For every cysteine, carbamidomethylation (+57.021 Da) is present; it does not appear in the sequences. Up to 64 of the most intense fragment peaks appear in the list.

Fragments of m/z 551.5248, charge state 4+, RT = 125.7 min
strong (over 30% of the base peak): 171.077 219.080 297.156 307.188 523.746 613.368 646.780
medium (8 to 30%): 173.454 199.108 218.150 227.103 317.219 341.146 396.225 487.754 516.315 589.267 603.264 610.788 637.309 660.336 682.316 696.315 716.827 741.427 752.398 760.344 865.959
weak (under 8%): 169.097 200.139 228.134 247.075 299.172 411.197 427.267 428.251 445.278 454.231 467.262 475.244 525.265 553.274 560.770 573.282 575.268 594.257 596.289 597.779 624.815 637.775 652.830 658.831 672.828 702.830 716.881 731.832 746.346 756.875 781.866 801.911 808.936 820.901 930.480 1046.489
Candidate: DMPENLALAALDVAGAPAQVAK plus a calcium ion in place of two protons (+37.947 Da), site not determined
Probability: 0.90
Taxon: Fusobacterium nucleatum
Identified fragments:
200.139	y2-H2O+
218.150	y2+
219.080	a2+
228.134	internal VAG
247.075	b2+
297.156	internal PAQ
299.172	internal NLA
307.188	y6++
317.219	y3+
341.146	internal PEN
396.225	internal PAQV
427.267	y4-H2O+
428.251	y4-NH3+
445.278	y4+
454.231	internal PENL
467.262	internal PAQVA
516.315	y5+
523.746	y11-H2O++
525.265	internal PENLA
613.368	y6+
624.815	y13++
660.336	y14++
716.881	y15++
741.427	y8+
752.398	y16++
808.936	y17++
865.959	y18++
930.480	y19++
1046.489	y11-H2O+

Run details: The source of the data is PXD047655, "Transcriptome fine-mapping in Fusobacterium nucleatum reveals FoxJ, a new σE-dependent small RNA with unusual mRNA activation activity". Source organism: Fusobacterium nucleatum subsp. nucleatum ATCC 23726. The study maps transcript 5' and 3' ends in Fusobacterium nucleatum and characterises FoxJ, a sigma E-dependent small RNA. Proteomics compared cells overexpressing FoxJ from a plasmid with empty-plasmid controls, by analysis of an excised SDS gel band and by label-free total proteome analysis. Conditions of this sample: strain: ATCC 23726; material: cells; genome: NZ_CP028109.1. The digestion used trypsin. The measurements used Orbitrap Fusion as the mass spectrometer and HCD for fragmentation.